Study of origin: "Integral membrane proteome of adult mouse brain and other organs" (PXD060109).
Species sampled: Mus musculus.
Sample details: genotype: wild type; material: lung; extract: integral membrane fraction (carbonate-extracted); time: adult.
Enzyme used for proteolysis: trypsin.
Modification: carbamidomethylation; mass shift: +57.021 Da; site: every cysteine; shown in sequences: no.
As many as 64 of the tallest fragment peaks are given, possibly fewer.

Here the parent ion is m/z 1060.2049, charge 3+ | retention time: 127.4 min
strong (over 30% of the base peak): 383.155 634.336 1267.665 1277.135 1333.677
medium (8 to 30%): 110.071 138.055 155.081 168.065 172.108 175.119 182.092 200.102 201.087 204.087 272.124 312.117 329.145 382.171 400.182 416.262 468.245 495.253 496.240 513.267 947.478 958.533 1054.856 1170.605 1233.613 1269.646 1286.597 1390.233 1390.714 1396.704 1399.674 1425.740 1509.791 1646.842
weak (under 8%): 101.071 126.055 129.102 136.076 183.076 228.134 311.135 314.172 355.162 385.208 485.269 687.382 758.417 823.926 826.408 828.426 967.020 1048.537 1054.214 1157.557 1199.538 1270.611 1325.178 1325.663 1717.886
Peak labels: 175.119 (y1), 416.262 (y4), 687.382 (y7), 758.417 (y8), 958.533 (y10), 1170.605 (y12), 1267.665 (y13), 634.336 (y13^2+), 1396.704 (y14), 1509.791 (y15), 1646.842 (y16), 823.926 (y16^2+), 1717.886 (y17), 1233.613 (y23^2+), 1277.135 (y24^2+), 1333.677 (y25^2+), 1390.233 (y26^2+), 1425.740 (y27^2+), 200.102 (b2), 329.145 (b3), 400.182 (b4), 513.267 (b5), 182.092 (b2-H2O), 183.076 (b2-NH3), 311.135 (b3-H2O), 312.117 (b3-NH3), 382.171 (b4-H2O), 383.155 (b4-NH3), 495.253 (b5-H2O), 496.240 (b5-NH3), 826.408 (b15-H2O^2+), 947.478 (b17-H2O^2+), 101.071 (a1), 172.108 (a2), 485.269 (a5), 1054.214 (precursor-H2O^3+), 201.087 (internal AE), 272.124 (internal AEA), 314.172 (internal EAI), 385.208 (internal AEAI), 110.071 (imm H), 136.076 (imm Y)
Interpretation: QAEAILSNQEYTLAHLEPPDSLAAAEAGIR, probability 0.99
Modifications: none | Monoisotopic mass: 3177.5942 Da | Precursor mass error: -0.4 ppm | Matched intensity: 78% | Bond coverage: 17 of 29 | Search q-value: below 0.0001 | Protein match: Spectrin beta chain, erythrocytic (Sptb, P15508) | Residues: 1171-1200 | Organism: Mus musculus | Precursor neutral mass: 3177.593 Da